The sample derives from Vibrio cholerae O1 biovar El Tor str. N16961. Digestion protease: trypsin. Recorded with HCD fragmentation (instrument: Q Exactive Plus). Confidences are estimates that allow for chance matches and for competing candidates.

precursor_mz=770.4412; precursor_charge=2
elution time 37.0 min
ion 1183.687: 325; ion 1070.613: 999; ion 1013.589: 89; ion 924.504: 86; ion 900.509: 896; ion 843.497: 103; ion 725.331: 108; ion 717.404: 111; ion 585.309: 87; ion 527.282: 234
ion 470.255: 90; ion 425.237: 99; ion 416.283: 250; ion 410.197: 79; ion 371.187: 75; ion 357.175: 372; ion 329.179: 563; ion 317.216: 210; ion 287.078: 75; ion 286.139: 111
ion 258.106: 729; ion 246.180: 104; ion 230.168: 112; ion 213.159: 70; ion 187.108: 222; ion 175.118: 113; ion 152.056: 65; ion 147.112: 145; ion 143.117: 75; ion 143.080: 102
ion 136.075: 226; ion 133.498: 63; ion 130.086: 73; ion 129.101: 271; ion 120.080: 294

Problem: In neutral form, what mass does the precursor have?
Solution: 1538.868 Da, where the mass equals 2 times (m/z − 1.00728).

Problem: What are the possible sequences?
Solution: {"AADVLGIGQEGLVAVK": 0.99}

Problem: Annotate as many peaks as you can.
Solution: 129.10 [y1-H2O]; 130.09 [y1-NH3]; 143.08 [b2]; 147.11 [y1]; 213.16 [int(VL)]; 246.18 [y2]; 258.11 [b3]; 286.14 [int(ADV)]; 317.22 [y3]; 329.18 [a4]; 357.18 [b4]; 416.28 [y4]; 470.26 [b5]; 527.28 [b6]; 843.50 [y8]; 900.51 [y9]; 1013.59 [y10]; 1070.61 [y11]; 1183.69 [y12]